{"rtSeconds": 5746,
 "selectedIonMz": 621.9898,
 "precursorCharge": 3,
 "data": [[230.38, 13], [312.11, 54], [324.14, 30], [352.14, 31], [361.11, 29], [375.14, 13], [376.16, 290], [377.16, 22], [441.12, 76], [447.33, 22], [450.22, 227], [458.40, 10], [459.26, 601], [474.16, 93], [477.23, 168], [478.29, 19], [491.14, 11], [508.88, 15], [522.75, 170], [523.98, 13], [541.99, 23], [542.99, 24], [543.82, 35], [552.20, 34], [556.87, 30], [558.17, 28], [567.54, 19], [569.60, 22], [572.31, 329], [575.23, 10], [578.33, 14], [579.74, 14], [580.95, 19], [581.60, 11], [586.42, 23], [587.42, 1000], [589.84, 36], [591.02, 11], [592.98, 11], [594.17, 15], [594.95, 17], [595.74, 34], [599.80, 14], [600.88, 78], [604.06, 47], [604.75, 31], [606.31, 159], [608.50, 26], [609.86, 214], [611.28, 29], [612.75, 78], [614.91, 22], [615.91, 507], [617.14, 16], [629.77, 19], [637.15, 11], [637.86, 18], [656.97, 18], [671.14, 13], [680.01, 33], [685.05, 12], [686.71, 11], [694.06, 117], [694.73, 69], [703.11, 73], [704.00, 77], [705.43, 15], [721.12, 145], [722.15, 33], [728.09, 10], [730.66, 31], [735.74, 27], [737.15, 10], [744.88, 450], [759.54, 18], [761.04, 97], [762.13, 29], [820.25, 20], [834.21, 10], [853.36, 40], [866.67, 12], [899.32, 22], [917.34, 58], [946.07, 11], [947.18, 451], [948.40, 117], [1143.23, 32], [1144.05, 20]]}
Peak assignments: y1 +K[+229.1629] at 376.16 | y2 +T at 477.23 | y3 +E at 606.31 | y4 +D at 721.12 | y4(2+) at 361.11 | y5 +V at 820.25 | y6 +P at 917.34 | y6(2+) at 459.26 | y7(2+) +W at 552.20 | b5 at 947.18 | b5(2+) at 474.16 | b6(2+) +P at 522.75 | b7(2+) +V at 572.31 | b9(2+) +DE at 694.06 | b10(2+) +T at 744.88 | y6-18(2+) at 450.22 | b4 or y10(2+) at 761.04 | p-18(3+) at 615.91 | y1 13C at 377.16 | y2 13C at 478.29 | y4 13C at 722.15
Interpretation: [+229.1629]-LC[+57.0215]EEWPVDETK[+229.1629]
Conf.: very strong
PTMs: a TMT 6/10/11-plex tag on the N-terminus, carbamidomethylation on C2 and a TMT 6/10/11-plex tag on K11 | Chemical formula: C77[13C]8H132N16[15N]2O26S | Calculated mass: 1862.9490 Da | Mass error: -0.8 ppm | Share of listed intensity explained: 57% | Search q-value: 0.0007 | Protein match: Ubiquinol-cytochrome c reductase complex assembly factor 2 (Uqcc2, Q9CQY6) | Measured neutral mass: 1862.948 Da | Order not fixed by the main ion series: L1-E4

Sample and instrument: Organism(s): Mus musculus. Cleaved with trypsin. The fragments were produced by CID. The fragment scans are low resolution (about ±0.5 m/z).